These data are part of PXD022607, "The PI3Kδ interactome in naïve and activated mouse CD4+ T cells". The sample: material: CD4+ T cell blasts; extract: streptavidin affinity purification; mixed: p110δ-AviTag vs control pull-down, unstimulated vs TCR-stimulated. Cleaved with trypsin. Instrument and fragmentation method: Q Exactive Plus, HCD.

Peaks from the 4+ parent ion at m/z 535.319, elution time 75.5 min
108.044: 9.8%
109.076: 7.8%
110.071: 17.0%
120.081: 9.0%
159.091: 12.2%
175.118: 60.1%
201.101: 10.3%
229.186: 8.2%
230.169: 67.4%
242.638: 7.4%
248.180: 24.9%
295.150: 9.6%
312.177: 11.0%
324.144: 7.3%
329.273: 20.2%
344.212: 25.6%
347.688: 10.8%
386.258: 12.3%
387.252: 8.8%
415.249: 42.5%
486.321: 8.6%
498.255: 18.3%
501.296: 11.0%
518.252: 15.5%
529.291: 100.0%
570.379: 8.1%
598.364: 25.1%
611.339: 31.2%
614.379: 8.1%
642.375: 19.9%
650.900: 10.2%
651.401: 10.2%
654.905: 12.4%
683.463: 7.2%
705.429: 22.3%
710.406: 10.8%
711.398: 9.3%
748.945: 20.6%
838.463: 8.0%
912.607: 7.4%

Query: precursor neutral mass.
(m/z − 1.00728) × 4 = 2137.247 Da.

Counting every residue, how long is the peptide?
The peptide has 14 residues.

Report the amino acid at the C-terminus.
The residue is arginine (R).

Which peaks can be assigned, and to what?
110.071: H immonium; 159.091: W immonium; 175.118: y1; 230.169: cleaved tag; 295.150: y2-NH3; 312.177: y2; 324.144: int(WH); 344.212: b1; 387.252: a2; 415.249: b2; 486.321: int(K[+229.1629]Q); 498.255: y3; 501.296: a3; 529.291: b3; 598.364: y7++; 611.339: y4; 614.379: a4; 642.375: b4; 650.900: b8++; 651.401: b8++ M+1; 654.905: y8++; 705.429: y9++; 710.406: y5; 711.398: b5-H2O; 748.945: y10++; 838.463: y6

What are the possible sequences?
1. [+229.1629]-NANLSTIK[+229.1629]QVLWHR | 99%

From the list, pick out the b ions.
b1, b2, b3, b4 and b8.

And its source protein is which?
Phosphatidylinositol 4,5-bisphosphate 3-kinase catalytic subunit delta isoform (Pik3cd, O35904), residues 39 to 52; number of other genes with the same peptide: 1.

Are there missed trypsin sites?
Missed sites: 1, after K8.

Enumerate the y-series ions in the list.
y1, y2, y3, y4, y5, y6, y7, y8, y9 and y10.